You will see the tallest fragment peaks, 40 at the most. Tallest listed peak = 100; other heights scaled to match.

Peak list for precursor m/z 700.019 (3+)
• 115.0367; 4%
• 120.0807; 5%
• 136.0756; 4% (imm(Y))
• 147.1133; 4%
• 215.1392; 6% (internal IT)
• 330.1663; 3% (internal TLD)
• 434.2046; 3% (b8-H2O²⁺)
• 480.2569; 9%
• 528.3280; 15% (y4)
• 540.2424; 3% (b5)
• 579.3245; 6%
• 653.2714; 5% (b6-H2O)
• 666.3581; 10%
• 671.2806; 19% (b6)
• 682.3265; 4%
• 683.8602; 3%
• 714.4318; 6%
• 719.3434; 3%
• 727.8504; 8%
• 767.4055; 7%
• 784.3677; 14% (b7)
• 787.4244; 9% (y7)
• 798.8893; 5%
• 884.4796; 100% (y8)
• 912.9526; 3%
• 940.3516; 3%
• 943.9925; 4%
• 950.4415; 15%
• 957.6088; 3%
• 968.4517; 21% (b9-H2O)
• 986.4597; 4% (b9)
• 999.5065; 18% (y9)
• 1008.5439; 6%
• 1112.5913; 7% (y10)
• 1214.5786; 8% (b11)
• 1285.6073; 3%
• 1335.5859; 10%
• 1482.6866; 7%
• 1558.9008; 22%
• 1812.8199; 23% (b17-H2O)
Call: HSVESMITTLDPGMAPYIK[+8.0142], 90%
Mods: a heavy SILAC label on K19
Explained intensity: 64%
Cleavages seen: 8 of 18
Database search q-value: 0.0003
Protein: Protein PRRC1 (PRRC1, Q96M27)
Species: Homo sapiens
Precursor neutral mass: 2097.035 Da

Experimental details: Derived from Homo sapiens. Sample conditions: strain: Jurkat T cells with heavy-labelled Raji B cells; material: PD-1-OST affinity-purified complexes from cell lysate; extract: Strep-Tactin affinity purification. Proteins were proteolysed with trypsin. For these measurements the instrument was Orbitrap Fusion Lumos. Fragments with a clear isotope pattern were recalculated as singly charged ions.